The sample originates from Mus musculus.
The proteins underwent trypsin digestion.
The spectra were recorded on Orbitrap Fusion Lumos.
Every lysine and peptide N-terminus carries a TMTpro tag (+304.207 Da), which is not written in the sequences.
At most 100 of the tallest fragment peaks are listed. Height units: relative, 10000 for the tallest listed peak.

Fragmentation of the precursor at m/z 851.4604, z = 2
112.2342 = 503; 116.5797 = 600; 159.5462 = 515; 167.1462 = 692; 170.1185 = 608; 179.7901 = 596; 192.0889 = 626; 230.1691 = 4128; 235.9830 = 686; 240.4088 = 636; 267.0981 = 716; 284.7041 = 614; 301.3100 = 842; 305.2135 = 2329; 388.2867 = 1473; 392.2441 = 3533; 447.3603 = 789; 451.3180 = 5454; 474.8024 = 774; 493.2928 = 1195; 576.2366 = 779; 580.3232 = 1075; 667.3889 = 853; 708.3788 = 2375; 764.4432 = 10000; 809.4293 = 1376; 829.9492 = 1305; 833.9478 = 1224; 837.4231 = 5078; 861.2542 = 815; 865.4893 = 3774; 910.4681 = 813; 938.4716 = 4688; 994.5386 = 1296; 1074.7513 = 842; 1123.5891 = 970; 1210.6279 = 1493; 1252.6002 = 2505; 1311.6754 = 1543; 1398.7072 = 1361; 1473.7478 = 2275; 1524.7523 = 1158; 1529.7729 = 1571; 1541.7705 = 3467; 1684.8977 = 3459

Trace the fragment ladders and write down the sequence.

Precursor m/z 851.4604, charge 2+, neutral mass 1700.906 Da.

y ladder as read from the C-terminus, with water plus a proton (19.018) as the base:
y1 451.3180: +432.3002 = K(+304.21)
y3 667.3889: +216.0709 = a gap consistent with D + T, or E + S
y4 764.4432: +97.0543 = P
y5 865.4893: +101.0461 = T
y6 994.5386: +129.0493 = E
From the final y ion to the full peptide (MH+): 707.37 = an unread stretch

b series from the N-terminal end, starting value H+ (1.007):
b1 392.2441: +391.2368 = S with the terminal +304.21
b2 493.2928: +101.0487 = T
b3 580.3232: +87.0304 = S
b4 708.3788: +128.0556 = Q
b5 837.4231: +129.0443 = E
b6 938.4716: +101.0485 = T

Partial sequence: STSQETP[216.0709]K.

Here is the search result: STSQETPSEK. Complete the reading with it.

216.0709 = SE (calculated 216.075)
Whole peptide: calculated 1700.908 Da, measured 1700.906.

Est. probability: 99%
Fragment ions: y1 451.3180; y3 667.3889; y4 764.4432; y5 865.4893; y6 994.5386; b1 392.2441; b2 493.2928; b3 580.3232; b4 708.3788; b5 837.4231; b6 938.4716; a5 809.4293; intact tag 305.2135